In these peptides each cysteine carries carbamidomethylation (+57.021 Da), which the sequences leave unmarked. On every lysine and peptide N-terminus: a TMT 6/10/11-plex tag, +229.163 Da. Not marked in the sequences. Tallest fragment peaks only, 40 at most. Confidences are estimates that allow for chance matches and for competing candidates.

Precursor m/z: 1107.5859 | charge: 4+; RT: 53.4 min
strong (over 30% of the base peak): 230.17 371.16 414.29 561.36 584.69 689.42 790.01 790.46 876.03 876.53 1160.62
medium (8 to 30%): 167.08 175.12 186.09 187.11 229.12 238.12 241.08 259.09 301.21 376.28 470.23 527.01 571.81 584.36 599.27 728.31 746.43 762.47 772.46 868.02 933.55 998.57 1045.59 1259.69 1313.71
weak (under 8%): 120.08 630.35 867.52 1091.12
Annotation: 175.12 (y1), 790.01 (y9++), 527.01 (y9+++), 876.03 (y11++), 584.36 (y11+++), 933.55 (y12++), 1091.12 (y15++), 1313.71 (y20++), 301.21 (b1), 414.29 (b2), 561.36 (b3), 689.42 (b4), 1045.59 (b8), 1160.62 (b9), 1259.69 (b10), 867.52 (y11-NH3++), 772.46 (b5-H2O), 186.09 (internal AN), 187.11 (internal VS), 229.12 (internal VE), 241.08 (internal EE-H2O), 259.09 (internal EE), 371.16 (internal PSAD), 470.23 (internal PSADV), 599.27 (internal PSADVE), 120.08 (imm(F)), 230.17 (cleaved tag), 584.69 (y11+++ isotope), 868.02 (y11-NH3++ isotope), 876.53 (y11++ isotope)
What it could be:
1. ALFQTPSADVEEANVSETGASVEN(+0.98)GDKTFISQLKR	good
Modifications: deamidation on N24; Elemental formula: C184[13C]12H315N46[15N]3O66; Explained intensity: 80%; Bonds covered: 13 of 34; Protein: Isoform 3 of Titin (Ttn, A2ASS6-3); Protein's organism: Mus musculus

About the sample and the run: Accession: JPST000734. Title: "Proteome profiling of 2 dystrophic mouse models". The sample material stems from Mus musculus. Experimental condition: strain: C57BL/6 background; material: tibialis anterior muscle; health: mixed: healthy and Duchenne muscular dystrophy models; time: 16 weeks of age; multiplexed genotypes: wild type, mdx, mdx52 (3 mice each); fraction: IEF fraction 29. Proteins were cut into peptides with trypsin. The instrument in this experiment was Q Exactive; ions were fragmented by HCD.